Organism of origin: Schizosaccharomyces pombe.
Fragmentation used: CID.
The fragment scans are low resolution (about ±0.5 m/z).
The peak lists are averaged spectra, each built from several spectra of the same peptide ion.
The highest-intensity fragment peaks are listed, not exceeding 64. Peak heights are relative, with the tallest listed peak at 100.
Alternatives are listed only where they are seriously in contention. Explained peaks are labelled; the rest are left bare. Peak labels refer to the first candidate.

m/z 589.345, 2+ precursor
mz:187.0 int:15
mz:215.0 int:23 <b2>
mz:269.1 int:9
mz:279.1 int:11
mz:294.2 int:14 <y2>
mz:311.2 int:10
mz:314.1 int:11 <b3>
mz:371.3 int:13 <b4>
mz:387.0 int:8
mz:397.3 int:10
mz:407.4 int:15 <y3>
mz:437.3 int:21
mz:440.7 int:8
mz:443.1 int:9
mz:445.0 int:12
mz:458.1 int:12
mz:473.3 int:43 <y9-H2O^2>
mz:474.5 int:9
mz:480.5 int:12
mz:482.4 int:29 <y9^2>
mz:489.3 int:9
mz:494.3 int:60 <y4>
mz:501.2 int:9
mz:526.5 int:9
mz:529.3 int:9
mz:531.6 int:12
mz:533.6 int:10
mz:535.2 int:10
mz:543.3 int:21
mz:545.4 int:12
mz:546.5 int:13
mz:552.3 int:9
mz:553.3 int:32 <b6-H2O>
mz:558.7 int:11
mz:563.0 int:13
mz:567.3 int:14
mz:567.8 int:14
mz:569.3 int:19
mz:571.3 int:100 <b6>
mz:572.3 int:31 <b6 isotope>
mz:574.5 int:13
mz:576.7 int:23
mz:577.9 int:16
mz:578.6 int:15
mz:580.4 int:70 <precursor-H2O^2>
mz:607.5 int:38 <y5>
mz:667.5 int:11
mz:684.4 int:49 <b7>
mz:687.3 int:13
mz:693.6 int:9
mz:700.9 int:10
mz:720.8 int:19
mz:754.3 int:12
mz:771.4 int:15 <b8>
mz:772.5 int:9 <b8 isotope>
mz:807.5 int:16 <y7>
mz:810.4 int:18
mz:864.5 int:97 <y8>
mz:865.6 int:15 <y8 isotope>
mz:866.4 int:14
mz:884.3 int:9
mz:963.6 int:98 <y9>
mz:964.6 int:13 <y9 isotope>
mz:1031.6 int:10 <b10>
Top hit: DVVGSLISIFK
Probability: 99%
Molecular formula: C55H92N12O16; Theoretical neutral mass: 1176.6754 Da; Matched intensity: 61%; Source protein: Anaphase-promoting complex subunit 2 (apc2, Q874R3); Order not fixed by the main ion series: D1-V2, S5-L6